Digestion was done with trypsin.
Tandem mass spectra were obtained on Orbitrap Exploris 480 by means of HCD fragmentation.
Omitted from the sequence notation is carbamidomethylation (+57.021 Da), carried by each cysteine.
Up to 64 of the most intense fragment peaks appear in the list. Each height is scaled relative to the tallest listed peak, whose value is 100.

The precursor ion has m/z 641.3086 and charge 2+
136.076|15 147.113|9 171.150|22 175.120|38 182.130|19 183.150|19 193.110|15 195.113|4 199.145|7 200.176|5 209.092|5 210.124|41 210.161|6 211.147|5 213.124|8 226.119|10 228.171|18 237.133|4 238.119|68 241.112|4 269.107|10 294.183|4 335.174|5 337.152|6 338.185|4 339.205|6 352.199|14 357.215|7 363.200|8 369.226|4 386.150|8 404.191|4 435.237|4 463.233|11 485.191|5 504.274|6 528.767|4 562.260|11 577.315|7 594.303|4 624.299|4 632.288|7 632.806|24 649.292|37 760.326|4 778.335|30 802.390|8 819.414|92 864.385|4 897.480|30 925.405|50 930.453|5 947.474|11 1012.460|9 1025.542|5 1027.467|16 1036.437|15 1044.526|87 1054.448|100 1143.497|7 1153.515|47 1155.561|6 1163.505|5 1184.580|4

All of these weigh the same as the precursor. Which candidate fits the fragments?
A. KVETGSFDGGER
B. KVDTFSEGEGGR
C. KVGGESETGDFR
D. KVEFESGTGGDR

KVEFESGTGGDR (D).

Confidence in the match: 99%
Interpreted peaks:
175.120	y1
200.176	a2
210.161	b2-H2O
211.147	b2-NH3
228.171	b2
339.205	b3-H2O
357.215	b3
404.191	y4
562.260	y6
649.292	y7
760.326	y8-H2O
778.335	y8
925.405	y9
1036.437	y10-H2O
1054.448	y10
1153.515	y11
Likely also present: CPQPTTQTPPR, charge 2, m/z 641.82; its peaks: y3 369.226, b3 386.150, y8 897.480, y9 1025.542